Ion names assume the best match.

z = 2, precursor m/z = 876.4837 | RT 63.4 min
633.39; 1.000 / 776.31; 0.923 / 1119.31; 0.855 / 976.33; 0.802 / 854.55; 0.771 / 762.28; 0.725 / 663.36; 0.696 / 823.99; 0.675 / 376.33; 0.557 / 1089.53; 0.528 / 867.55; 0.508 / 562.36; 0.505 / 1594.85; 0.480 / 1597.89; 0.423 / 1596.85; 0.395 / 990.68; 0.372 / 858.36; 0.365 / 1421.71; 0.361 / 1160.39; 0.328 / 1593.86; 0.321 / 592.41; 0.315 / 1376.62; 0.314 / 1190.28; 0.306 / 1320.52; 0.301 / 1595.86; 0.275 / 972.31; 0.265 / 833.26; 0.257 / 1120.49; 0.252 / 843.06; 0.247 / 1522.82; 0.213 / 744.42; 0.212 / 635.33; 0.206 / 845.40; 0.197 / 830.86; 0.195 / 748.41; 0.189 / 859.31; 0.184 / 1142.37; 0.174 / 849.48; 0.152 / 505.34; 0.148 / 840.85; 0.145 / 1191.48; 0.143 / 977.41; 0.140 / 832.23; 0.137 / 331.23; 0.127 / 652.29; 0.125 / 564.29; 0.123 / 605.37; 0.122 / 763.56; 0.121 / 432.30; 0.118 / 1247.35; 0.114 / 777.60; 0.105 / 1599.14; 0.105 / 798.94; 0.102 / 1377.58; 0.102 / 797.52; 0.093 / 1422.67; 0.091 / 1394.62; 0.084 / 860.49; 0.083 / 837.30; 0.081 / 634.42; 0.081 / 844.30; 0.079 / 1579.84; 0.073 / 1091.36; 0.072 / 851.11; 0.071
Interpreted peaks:
376.33: y1
505.34: y2
562.36: y3
633.39: y4
762.28: y5
976.33: y7
1089.53: y8
1160.39: y9
1320.52: y10
1421.71: y11
331.23: b1
432.30: b2
592.41: b3
663.36: b4
776.31: b5
990.68: b7
1119.31: b8
1247.35: b10
1376.62: b11
744.42: y5-H2O
972.31: b7-H2O
564.29: a3
635.33: a4
748.41: a5
1091.36: a8
867.55: p-H2O(2+)
634.42: y4 M+1
977.41: y7 M+1
1120.49: b8 M+1
1377.58: b11 M+1
1422.67: y11 M+1
Best hit: (+229.16)-TTC(+57.02)ALTLEAGEK(+229.16)
Probability correct: 99%
Modifications: a TMT 6/10/11-plex tag on the N-terminus, carbamidomethylation on C3 and a TMT 6/10/11-plex tag on K12 | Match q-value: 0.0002 | Protein: Nesprin-2 (SYNE2, Q8WXH0) | Location: 5756-5767 | Observed mass: 1750.953 Da | Order taken from the database: T6-L7

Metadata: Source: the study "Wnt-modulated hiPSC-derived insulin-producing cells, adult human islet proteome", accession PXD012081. This one is from Homo sapiens. Experimental condition: run type: fraction series; material: hiPSC-derived pancreatic endocrine cells and adult pancreatic islets (mixed in TMT pool); extract: basic pH reversed-phase peptide fraction. Digestion protease: trypsin. Peptides were fragmented with CID and the spectra were recorded on Orbitrap Fusion. The fragment scans are low resolution (about ±0.5 m/z).